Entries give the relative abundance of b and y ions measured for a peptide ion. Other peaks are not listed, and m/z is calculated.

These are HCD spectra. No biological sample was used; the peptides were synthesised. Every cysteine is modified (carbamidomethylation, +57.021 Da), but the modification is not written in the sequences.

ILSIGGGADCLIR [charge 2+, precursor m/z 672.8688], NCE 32
(918.446,1000) = y9,(1118.562,510) = y11,(227.175,240) = b2,(861.425,240) = y8,(314.207,170) = b3
(1031.530,170) = y10,(561.318,120) = y4,(175.119,70) = y1,(804.403,70) = y7,(676.345,60) = y5
(747.382,30) = y6,(1231.646,30) = y12,(288.203,20) = y2,(459.727,20) = y9^2+,(516.269,20) = y10^2+

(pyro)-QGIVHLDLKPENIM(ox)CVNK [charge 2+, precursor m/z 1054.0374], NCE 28
(746.383,1000) = b7,(1120.513,870) = y9,(518.272,850) = b5,(987.562,820) = b9,(859.467,580) = b8
(631.356,450) = b6,(863.934,340) = y14^2+,(261.156,270) = y2,(980.985,250) = b17^2+,(1361.692,240) = y11
(520.255,220) = y4,(1248.608,190) = y10,(923.963,180) = b16^2+,(1476.719,180) = y12,(667.290,150) = y5
(1589.803,120) = y13,(874.429,110) = b15^2+,(360.224,100) = y3,(913.469,100) = y15^2+,(1440.785,90) = b13
(894.417,80) = y7,(1213.658,70) = b11,(1327.700,60) = b12,(780.374,50) = y6,(1587.820,50) = b14
(794.414,40) = b14^2+,(147.113,30) = y1,(1846.919,30) = b16,(720.896,20) = b13^2+,(795.405,20) = y13^2+
(1023.460,20) = y8,(1747.851,20) = b15,(381.213,10) = b4,(738.863,10) = y12^2+,(970.011,10) = y16^2+
(1726.861,10) = y14

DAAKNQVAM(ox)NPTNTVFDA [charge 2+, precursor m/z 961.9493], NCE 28
(736.844,1000) = b14^2+,(727.373,974) = b7,(1059.489,844) = b10,(864.410,624) = y8,(352.150,584) = y3
(945.446,468) = b9,(628.305,351) = b6,(798.410,286) = b8,(978.453,195) = y9,(1257.589,195) = b12
(205.082,182) = y2,(500.246,182) = b5,(629.298,169) = b12^2+,(786.378,169) = b15^2+,(1371.632,143) = b13
(1571.748,130) = b15,(187.071,117) = b2,(386.203,117) = b4,(451.219,117) = y4,(1196.525,104) = y11
(258.108,91) = b3,(530.248,65) = b10^2+,(552.266,65) = y5,(686.320,65) = b13^2+,(1472.680,65) = b14
(666.309,52) = y6,(1125.488,52) = y10,(1156.542,39) = b11,(578.774,26) = b11^2+,(767.357,26) = y7

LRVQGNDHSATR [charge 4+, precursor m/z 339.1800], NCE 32
(434.236,1000) = y4,(270.192,583) = b2,(175.119,406) = y1,(286.151,292) = y5^2+,(347.204,250) = y3
(429.197,240) = y8^2+,(571.295,229) = y5,(414.210,146) = y11^3+,(276.167,125) = y2,(369.261,104) = b3
(343.664,94) = y6^2+,(400.686,94) = y7^2+,(686.322,62) = y6,(497.319,31) = b4,(185.134,10) = b3^2+

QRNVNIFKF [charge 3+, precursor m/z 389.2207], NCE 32
(399.210,1000) = b3,(294.181,680) = y2,(612.321,490) = b5,(498.278,480) = b4,(441.250,390) = y3
(166.086,260) = y1,(285.167,220) = b2,(554.334,80) = y4,(668.377,60) = y5,(306.664,40) = b5^2+
(872.474,40) = b7,(200.109,30) = b3^2+,(249.643,30) = b4^2+,(500.788,30) = b8^2+,(725.405,30) = b6
(221.128,20) = y3^2+,(277.670,20) = y4^2+

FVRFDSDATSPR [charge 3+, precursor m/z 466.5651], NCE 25
(460.251,1000) = y4,(867.400,630) = b7,(359.204,620) = y3,(531.289,460) = y5,(434.203,300) = b7^2+
(576.276,270) = y10^2+,(272.172,230) = y2,(938.437,220) = b8,(625.810,180) = y11^2+,(665.341,180) = b5
(752.373,140) = b6,(646.315,130) = y6,(247.144,80) = b2,(230.629,70) = y4^2+,(333.174,70) = b5^2+
(469.722,70) = b8^2+,(175.119,60) = y1,(376.690,50) = b6^2+,(403.245,50) = b3,(520.246,40) = b9^2+
(733.348,40) = y7,(266.148,30) = y5^2+,(180.106,20) = y3^2+,(202.126,20) = b3^2+,(550.314,20) = b4
(1039.484,20) = b9,(136.589,10) = y2^2+